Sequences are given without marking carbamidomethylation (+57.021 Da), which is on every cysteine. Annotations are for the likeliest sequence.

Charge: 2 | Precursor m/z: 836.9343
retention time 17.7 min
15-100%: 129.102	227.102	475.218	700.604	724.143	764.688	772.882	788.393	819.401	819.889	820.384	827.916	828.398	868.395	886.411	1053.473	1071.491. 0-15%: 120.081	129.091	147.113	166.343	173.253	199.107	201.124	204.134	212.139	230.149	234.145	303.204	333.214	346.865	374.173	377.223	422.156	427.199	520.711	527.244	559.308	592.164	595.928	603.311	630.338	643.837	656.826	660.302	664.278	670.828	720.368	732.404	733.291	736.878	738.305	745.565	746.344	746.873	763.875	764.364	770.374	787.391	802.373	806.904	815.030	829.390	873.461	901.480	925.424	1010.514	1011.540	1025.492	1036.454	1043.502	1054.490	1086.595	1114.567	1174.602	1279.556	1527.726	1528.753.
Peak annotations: 147.11 (y1) | 234.15 (y2) | 333.21 (y3) | 559.31 (y5) | 630.34 (y6) | 873.46 (y8) | 1010.51 (y9) | 643.84 (y11 2+) | 736.88 (y13 2+) | 787.39 (y14 2+) | 201.12 (b2) | 1043.50 (b9) | 1114.57 (b10) | 670.83 (b12 2+) | 720.37 (b13 2+) | 763.88 (b14 2+) | 129.10 (y1-H2O) | 1025.49 (b9-H2O) | 827.92 (p-H2O 2+)
Possible identities:
  VTADLYHKDAPEVSK [99%]
Calculated mass: 1671.8468 Da | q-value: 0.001 | Observed mass: 1671.854 Da

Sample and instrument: Cleaved with trypsin. Acquisition: HCD on LTQ Orbitrap Elite.